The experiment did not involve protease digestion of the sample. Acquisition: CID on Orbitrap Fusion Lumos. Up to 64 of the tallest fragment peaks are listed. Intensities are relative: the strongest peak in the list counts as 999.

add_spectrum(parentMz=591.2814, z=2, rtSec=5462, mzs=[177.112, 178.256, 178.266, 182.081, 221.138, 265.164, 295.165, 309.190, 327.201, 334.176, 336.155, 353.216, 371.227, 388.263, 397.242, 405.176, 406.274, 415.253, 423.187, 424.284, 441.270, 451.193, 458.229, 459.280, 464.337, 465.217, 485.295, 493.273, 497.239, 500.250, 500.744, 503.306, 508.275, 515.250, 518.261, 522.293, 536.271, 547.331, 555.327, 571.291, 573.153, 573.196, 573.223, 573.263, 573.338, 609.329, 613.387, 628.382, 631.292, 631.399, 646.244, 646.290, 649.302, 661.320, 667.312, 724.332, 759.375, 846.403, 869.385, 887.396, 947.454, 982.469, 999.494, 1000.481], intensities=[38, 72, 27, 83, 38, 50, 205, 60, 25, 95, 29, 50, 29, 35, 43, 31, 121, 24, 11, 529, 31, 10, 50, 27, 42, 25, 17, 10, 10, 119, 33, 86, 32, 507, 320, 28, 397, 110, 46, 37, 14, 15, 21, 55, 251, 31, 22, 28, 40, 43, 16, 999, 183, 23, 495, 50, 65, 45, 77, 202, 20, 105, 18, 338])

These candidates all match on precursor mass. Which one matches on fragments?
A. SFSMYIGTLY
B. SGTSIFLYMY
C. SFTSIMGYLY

Chosen: C (SFTSIMGYLY).

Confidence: confident
Annotated peaks: y1 = 182.081 | y2 = 295.165 | int(GYL) = 334.176 | b3 = 336.155 | b4-H2O = 405.176 | b4 = 423.187 | y3 = 458.229 | int(IMGY) = 465.217 | y4-H2O = 497.239 | a5 = 508.275 | y4 = 515.250 | b5-H2O = 518.261 | b5 = 536.271 | y5 = 646.290 | b6-H2O = 649.302 | b6 = 667.312 | b7 = 724.332 | y6 = 759.375 | y7 = 846.403 | b8-H2O = 869.385 | b8 = 887.396 | y8 = 947.454 | b9-H2O = 982.469 | b9 = 1000.481